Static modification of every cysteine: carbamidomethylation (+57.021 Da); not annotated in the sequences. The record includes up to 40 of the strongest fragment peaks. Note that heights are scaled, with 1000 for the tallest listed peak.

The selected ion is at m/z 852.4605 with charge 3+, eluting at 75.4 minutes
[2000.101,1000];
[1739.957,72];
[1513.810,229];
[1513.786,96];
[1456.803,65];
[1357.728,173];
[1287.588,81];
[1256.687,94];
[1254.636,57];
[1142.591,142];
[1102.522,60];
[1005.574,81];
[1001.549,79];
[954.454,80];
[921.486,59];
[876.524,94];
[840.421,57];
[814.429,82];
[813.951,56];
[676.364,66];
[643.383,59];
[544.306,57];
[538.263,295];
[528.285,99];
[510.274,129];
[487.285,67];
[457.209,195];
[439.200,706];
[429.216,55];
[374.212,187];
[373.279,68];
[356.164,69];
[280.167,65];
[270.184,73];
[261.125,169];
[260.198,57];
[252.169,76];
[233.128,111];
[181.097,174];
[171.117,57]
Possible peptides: {"(pyro)-QFPTVPYLLGVTNHEFGWLLLK": "almost certain, 99%"}
Elemental formula: C126H183N27O30
Theoretical neutral mass: 2554.3624 Da
Backbone bonds with an ion: 13 of 21
Stretches of unproven order: Q1-P3, P6-Y7, N13-H14, F16-L19, L21-K22
Ions assigned: 260.198 y2+ +LK, 373.279 y3+ +L, 876.524 y7+, 1005.574 y8+ +E, 1256.687 y10+ +NH, 1357.728 y11+ +T, 1456.803 y12+ +V, 1513.810 y13+ +G, 813.951 y14++ +L, 1739.957 y15+ +L, 2000.101 y17+ +PY, 356.164 b3+ +(pyro)-QFP, 457.209 b4+ +T, 840.421 b15++, 439.200 b4-H2O+, 538.263 b5-H2O+, 429.216 a4+, 233.128 internal PY-CO, 261.125 internal PY, 270.184 internal LGV, 374.212 internal PYL, 487.285 internal PYLL, 544.306 internal PYLLG, 643.383 internal PYLLGV

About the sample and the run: The protein sample was treated with trypsin for digestion.